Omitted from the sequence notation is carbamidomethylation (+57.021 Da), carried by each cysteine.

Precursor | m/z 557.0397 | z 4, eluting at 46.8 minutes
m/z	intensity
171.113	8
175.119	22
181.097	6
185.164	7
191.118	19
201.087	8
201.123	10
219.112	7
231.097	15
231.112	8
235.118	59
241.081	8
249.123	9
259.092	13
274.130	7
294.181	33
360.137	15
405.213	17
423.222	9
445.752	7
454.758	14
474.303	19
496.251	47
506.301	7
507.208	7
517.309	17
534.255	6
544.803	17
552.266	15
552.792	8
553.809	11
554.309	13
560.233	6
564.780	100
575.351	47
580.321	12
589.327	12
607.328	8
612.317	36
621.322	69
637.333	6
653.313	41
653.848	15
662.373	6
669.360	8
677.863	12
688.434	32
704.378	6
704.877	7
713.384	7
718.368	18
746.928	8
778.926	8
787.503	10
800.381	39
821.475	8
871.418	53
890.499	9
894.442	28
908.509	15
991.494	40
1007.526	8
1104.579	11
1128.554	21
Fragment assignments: 294.181 is y2 +FK; 423.222 is y3 +E; 552.266 is y4 +E; 653.313 is y5 +T; 800.381 is y6 +F; 871.418 is y7 +A; 235.118 is b2 +HP; 1128.554 is b11; 564.780 is b11 2+; 621.322 is b12 2+ +I; 677.863 is b13 2+ +I; 713.384 is b14 2+ +A; 405.213 is y3-H2O; 534.255 is y4-H2O; 274.130 is b3-H2O; 612.317 is b12-H2O 2+; 704.378 is b14-H2O 2+; 171.113 is int. VA; 191.118 is int. AF-CO; 219.112 is int. AF; 231.097 is int. TE; 231.112 is int. FT-H2O; 241.081 is int. EE-H2O; 249.123 is int. FT; 259.092 is int. EE; 360.137 is int. TEE; 507.208 is int. FTEE; 704.877 is b14-H2O 2+ isotope
Sequence: HPGSRPPNVADIIAFTEEFK (confidence 0.90)
Modifications: none
Chemical formula: C101H153N27O30
Monoisotopic mass: 2224.1277 Da
Error: +0.9 ppm
Bonds covered: 9 of 19
Protein match: Exported protein (VSAL_II0968, B6ESN1)
Position in protein: 50-69
Species: Aliivibrio salmonicida
Precursor neutral mass: 2224.130 Da
Residues the ladder does not order: H1-P2, G3-D11, F19-K20
Probably co-isolated: HARPFVLSPTAEEVITSLVR/4 at m/z 556.31, with 175.119 is y1; 474.303 is y4; 575.351 is y5; 688.434 is y6; 787.503 is y7; 821.475 is b7; 908.509 is b8

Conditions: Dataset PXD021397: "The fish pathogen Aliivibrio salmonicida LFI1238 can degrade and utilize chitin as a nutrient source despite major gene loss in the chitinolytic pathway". The sample originates from Aliivibrio salmonicida LFI1238. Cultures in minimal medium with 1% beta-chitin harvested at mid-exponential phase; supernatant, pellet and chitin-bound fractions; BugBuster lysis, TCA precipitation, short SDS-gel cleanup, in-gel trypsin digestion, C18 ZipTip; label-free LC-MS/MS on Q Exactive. Recorded for this sample: strain: LFI1238; medium: minimal medium with 1% beta-chitin as sole carbon source; time: mid-exponential phase. Digest: trypsin. Tandem mass spectra were obtained on Q Exactive by means of HCD fragmentation.